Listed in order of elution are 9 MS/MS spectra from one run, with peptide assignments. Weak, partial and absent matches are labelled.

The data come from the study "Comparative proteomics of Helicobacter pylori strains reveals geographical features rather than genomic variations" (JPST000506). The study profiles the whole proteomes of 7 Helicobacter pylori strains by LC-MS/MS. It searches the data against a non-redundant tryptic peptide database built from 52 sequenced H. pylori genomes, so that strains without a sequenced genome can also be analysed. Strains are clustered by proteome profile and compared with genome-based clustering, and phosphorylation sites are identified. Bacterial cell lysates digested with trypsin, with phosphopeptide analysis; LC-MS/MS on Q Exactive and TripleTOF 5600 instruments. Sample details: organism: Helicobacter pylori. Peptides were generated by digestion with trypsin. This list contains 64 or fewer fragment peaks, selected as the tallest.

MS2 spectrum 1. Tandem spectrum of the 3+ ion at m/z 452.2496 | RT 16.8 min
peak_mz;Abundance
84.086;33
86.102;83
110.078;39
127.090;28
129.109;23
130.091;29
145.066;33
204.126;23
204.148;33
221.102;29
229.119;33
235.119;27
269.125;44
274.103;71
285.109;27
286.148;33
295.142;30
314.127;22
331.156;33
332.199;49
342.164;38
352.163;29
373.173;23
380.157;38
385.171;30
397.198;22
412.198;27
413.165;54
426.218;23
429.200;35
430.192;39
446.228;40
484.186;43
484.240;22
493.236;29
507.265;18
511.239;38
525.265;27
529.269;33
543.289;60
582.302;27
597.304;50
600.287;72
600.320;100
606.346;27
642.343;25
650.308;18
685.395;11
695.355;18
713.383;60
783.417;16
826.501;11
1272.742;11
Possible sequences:
1. SGEVVGLLGPNGAGK 99%
Calculated monoisotopic mass: 1353.7252 Da | Mass error: +1.3 ppm
What each peak is: 204.126 y2+; 332.199 y4+; 446.228 y5+; 543.289 y6+; 600.320 y7+; 713.383 y8+; 826.501 y9+; 145.066 b2+; 274.103 b3+; 373.173 b4+; 529.269 b6+; 642.343 b7+; 130.091 y1-NH3+; 429.200 y5-NH3+; 511.239 b6-H2O+; 269.125 internal-GPN

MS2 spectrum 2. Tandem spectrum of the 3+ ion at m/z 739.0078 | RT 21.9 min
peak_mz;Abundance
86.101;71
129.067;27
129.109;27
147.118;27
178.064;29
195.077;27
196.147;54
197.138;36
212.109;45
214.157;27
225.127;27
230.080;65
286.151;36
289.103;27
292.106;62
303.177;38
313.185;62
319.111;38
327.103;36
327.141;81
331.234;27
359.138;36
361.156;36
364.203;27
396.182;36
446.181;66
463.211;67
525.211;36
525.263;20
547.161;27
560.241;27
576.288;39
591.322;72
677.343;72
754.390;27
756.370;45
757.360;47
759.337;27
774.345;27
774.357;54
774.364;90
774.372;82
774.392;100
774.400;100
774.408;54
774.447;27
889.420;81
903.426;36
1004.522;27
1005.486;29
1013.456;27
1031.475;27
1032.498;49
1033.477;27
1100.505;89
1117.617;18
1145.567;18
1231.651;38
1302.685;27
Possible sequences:
1. QIAC[Carbamidomethyl]SLVDNNPNDPTLC[Carbamidomethyl]QR 99%
Calculated monoisotopic mass: 2214.0158 Da | Mass error: -6.4 ppm
What each peak is: 303.177 y2+; 463.211 y3+; 576.288 y4+; 677.343 y5+; 774.392 y6+; 889.420 y7+; 1100.505 y9+; 313.185 b3+; 560.241 b5+; 286.151 y2-NH3+; 446.181 y3-NH3+; 756.370 y6-H2O+; 757.360 y6-NH3+; 225.127 b2-NH3+; 754.390 b7-H2O+; 214.157 a2+; 319.111 internal-AC[Carbamidomethyl]S; 361.156 internal-C[Carbamidomethyl]SL

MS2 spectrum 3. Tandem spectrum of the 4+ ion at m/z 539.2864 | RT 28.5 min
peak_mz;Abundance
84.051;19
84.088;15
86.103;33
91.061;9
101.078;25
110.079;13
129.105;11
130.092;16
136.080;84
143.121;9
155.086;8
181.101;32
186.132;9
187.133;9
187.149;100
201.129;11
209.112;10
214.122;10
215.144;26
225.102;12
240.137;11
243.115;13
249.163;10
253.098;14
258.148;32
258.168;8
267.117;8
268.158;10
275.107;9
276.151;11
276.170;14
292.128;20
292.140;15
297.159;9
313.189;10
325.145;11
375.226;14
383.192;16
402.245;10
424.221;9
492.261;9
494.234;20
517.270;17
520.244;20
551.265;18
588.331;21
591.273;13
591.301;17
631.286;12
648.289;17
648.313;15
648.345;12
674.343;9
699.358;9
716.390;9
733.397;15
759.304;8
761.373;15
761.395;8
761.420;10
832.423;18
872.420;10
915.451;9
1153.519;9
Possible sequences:
1. TLYQPGLDHAGIATQNVVEK 90%
Calculated monoisotopic mass: 2153.1117 Da | Mass error: +2.2 ppm
What each peak is: 276.151 y2+; 375.226 y3+; 588.331 y5+; 716.390 y6+; 215.144 b2+; 1153.519 b11+; 129.105 y1-H2O+; 258.148 y2-H2O+; 699.358 y6-NH3+; 492.261 y9-H2O++; 832.423 b16-NH3++; 187.149 a2+; 313.189 internal-NVV; 383.192 internal-PGLD; 520.244 internal-PGLDH

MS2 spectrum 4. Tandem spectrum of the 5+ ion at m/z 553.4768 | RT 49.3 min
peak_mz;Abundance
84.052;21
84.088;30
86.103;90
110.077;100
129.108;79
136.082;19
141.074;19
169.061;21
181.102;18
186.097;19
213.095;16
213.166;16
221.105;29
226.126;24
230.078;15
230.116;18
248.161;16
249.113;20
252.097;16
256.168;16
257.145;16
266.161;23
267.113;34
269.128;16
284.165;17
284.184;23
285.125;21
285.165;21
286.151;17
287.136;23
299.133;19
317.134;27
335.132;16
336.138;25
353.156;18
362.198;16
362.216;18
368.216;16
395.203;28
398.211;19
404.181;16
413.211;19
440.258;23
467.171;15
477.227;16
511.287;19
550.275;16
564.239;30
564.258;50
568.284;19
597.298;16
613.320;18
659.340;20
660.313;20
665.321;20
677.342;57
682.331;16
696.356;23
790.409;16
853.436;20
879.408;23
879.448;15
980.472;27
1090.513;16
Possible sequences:
1. GQTQSLVVGVLGTDNDAQTHESLEHK 60%
2. other 40%
What each peak is: 284.165 y2+; 413.211 y3+; 613.320 y5+; 879.448 y7+; 980.472 y8+; 287.136 b3+; 266.161 y2-H2O+; 395.203 y3-H2O+; 1090.513 y9-H2O+; 169.061 b2-NH3+; 269.128 b3-H2O+; 597.298 b6-H2O+; 696.356 b7-H2O+; 853.436 b9-NH3+

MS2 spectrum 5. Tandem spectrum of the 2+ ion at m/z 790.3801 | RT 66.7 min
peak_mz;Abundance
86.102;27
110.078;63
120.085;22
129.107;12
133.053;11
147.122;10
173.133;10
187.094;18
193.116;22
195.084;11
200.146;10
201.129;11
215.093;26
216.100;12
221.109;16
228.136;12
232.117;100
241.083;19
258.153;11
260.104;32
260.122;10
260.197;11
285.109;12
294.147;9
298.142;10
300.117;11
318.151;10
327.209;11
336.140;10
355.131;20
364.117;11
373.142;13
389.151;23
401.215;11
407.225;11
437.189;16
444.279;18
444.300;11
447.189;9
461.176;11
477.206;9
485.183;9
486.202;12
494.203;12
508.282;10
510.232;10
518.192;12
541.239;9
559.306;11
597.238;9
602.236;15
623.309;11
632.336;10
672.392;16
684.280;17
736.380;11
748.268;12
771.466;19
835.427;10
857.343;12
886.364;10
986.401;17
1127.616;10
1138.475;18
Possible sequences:
1. C[Carbamidomethyl]VEENIVLDTM[Oxidation]LK 99%
Calculated monoisotopic mass: 1578.7633 Da | Mass error: -11.2 ppm
What each peak is: 260.197 y2+; 407.225 y3+; 508.282 y4+; 623.309 y5+; 736.380 y6+; 835.427 y7+; 260.104 b2+; 389.151 b3+; 518.192 b4+; 444.279 y4-CH4SO+; 559.306 y5-CH4SO+; 672.392 y6-CH4SO+; 771.466 y7-CH4SO+; 1127.616 y10-CH4SO+; 232.117 a2+; 364.117 internal-DTM[Oxidation]; 477.206 internal-LDTM[Oxidation]

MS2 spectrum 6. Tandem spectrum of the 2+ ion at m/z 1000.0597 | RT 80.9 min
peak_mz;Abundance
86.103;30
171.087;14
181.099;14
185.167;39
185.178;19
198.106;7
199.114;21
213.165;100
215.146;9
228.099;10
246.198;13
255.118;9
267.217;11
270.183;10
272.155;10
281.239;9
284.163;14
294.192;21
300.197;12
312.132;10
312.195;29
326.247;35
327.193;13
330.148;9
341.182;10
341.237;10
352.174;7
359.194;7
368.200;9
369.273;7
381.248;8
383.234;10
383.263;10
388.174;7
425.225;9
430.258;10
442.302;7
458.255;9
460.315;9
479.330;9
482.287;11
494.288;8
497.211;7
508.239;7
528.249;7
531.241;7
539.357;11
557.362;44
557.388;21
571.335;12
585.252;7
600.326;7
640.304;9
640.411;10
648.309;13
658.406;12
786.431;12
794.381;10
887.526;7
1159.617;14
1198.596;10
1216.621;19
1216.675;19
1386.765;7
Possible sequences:
1. LVIVSTGLGGGTGTGATPTIVK 90%
Calculated monoisotopic mass: 1998.1361 Da | Mass error: -15.6 ppm
What each peak is: 460.315 y4+; 557.362 y5+; 658.406 y6+; 887.526 y9+; 1159.617 y13+; 1216.675 y14+; 1386.765 y16+; 213.165 b2+; 326.247 b3+; 442.302 y4-H2O+; 539.357 y5-H2O+; 640.411 y6-H2O+; 571.335 y13-H2O++; 1198.596 y14-H2O+; 600.326 y14-NH3++; 185.167 a2+; 300.197 internal-IVS; 312.195 internal-PTI; 359.194 internal-STGL

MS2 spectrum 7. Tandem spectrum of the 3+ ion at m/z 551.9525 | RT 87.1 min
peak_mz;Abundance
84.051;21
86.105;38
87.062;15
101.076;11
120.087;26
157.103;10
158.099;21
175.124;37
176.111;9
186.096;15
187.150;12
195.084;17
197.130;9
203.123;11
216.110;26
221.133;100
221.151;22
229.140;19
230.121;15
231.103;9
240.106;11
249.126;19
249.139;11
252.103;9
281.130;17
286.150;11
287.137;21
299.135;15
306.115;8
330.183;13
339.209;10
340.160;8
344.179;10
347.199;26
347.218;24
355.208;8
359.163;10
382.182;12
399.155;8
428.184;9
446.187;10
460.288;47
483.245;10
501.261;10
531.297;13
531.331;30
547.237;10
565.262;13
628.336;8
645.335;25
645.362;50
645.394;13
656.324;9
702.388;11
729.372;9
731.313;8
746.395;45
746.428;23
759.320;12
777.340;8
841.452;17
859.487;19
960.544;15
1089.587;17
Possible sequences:
1. TFSTQETLTNALTAR 99%
Calculated monoisotopic mass: 1652.8370 Da | Mass error: -0.8 ppm
What each peak is: 175.124 y1+; 347.199 y3+; 460.288 y4+; 531.331 y5+; 645.362 y6+; 746.428 y7+; 859.487 y8+; 960.544 y9+; 1089.587 y10+; 249.126 b2+; 565.262 b5+; 330.183 y3-NH3+; 628.336 y6-NH3+; 729.372 y7-NH3+; 547.237 b5-H2O+; 777.340 b7-H2O+; 221.133 a2+; 287.137 internal-TNA; 344.179 internal-ETL; 446.187 internal-STQE

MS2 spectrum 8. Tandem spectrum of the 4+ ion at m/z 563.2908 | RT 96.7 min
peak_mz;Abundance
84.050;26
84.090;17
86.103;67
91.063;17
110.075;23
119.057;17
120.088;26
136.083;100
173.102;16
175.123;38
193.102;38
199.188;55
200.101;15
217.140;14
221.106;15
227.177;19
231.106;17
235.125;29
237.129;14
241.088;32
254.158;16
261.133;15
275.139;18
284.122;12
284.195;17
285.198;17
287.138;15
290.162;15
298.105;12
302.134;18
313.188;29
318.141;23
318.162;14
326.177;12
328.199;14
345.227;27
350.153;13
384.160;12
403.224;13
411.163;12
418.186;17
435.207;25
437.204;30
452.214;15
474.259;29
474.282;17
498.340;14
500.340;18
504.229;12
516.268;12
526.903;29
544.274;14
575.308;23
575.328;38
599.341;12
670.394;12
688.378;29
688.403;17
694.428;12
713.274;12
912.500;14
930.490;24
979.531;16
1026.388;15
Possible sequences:
1. LIGAAPGYVGYEEGGQLTEAVR 90%
Calculated monoisotopic mass: 2249.1328 Da | Mass error: +0.6 ppm
What each peak is: 175.123 y1+; 345.227 y3+; 474.259 y4+; 575.308 y5+; 688.403 y6+; 930.490 y9+; 227.177 b2+; 284.195 b3+; 328.199 y3-NH3+; 670.394 y6-H2O+; 912.500 y9-H2O+; 199.188 a2+; 200.101 internal-GAA; 284.122 internal-TEA-H2O; 302.134 internal-TEA; 313.188 internal-IGAA; 318.141 internal-PGY

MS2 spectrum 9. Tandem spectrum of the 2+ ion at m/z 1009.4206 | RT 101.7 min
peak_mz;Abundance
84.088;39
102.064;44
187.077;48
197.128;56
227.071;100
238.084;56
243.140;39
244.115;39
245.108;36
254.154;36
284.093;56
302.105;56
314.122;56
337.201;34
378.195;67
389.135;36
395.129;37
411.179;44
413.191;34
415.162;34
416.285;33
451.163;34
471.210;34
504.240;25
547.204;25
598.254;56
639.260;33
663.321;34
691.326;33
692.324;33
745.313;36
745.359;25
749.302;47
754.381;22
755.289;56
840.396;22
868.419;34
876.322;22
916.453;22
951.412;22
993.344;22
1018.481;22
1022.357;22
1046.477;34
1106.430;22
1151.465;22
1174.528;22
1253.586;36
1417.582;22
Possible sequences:
1. EDGEIGAGDQGLMFGYAC[Carbamidomethyl]K 90%
Calculated monoisotopic mass: 2016.8557 Da | Mass error: -14.4 ppm
What each peak is: 378.195 y3+; 598.254 y5+; 745.313 y6+; 1046.477 y9+; 1174.528 y10+; 1417.582 y13+; 302.105 b3+; 227.071 b2-H2O+; 284.093 b3-H2O+; 395.129 internal-YAC[Carbamidomethyl]